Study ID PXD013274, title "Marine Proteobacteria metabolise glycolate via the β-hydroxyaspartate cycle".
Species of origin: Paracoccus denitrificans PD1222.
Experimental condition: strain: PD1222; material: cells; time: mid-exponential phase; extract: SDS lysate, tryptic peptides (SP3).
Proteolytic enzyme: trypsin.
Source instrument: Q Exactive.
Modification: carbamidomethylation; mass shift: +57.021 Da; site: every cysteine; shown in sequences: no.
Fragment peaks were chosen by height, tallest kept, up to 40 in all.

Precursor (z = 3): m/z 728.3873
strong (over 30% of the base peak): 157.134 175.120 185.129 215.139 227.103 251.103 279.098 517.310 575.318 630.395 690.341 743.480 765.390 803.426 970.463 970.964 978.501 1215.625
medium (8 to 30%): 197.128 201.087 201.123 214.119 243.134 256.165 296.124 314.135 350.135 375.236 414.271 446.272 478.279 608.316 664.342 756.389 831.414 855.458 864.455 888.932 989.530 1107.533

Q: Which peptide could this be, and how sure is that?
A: ALAESGAGVVLPESVLDAESLR
Est. probability: 0.99
Other contenders: none close

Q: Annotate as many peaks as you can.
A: 175.120 y1 +R, 375.236 y3 +SL, 575.318 y5 +AE, 690.341 y6 +D, 803.426 y7 +L, 989.530 y9 +SV, 1215.625 y11 +PE, 608.316 y11(2+), 185.129 b2 +AL, 256.165 b3 +A, 756.389 b9, 855.458 b10 +V, 157.134 a2, 296.124 int. PES-H2O, 314.135 int. PES
Further peaks fit a co-eluting peptide: DYAENVTADFGVR [z=2] - 279.098 b2, 350.135 b3, 478.279 y4, 664.342 y6, 765.390 y7, 864.455 y8, 978.501 y9